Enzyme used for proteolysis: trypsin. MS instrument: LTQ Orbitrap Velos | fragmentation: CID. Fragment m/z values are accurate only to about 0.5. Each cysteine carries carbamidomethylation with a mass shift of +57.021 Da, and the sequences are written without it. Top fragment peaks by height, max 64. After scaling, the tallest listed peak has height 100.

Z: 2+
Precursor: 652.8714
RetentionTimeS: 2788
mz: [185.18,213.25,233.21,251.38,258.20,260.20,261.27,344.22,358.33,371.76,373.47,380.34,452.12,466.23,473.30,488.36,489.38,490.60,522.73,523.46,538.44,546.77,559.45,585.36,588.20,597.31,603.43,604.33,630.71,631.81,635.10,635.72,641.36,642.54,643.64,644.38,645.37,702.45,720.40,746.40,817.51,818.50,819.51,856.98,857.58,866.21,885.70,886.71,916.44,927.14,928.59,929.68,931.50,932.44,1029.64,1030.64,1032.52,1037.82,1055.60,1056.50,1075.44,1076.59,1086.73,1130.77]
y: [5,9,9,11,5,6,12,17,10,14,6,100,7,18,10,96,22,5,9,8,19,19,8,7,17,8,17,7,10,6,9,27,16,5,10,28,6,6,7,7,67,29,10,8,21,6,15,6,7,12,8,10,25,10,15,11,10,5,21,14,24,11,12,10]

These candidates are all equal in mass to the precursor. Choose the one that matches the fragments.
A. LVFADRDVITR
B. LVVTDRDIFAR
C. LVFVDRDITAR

LVFADRDVITR, labeled A.

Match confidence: almost certain, 99%
Fragment matches: 185.18 = a2+, 213.25 = b2+, 258.20 = y2-H2O+, 380.34 = y6++, 473.30 = y8++, 488.36 = y4+, 489.38 = y4+ M+1, 546.77 = y9++, 585.36 = y5-H2O+, 603.43 = y5+, 604.33 = y5+ M+1, 702.45 = b6+, 817.51 = b7+, 818.50 = b7+ M+1, 916.44 = b8+, 928.59 = y8-NH3+, 1029.64 = b9+, 1030.64 = b9+ M+1, 1130.77 = b10+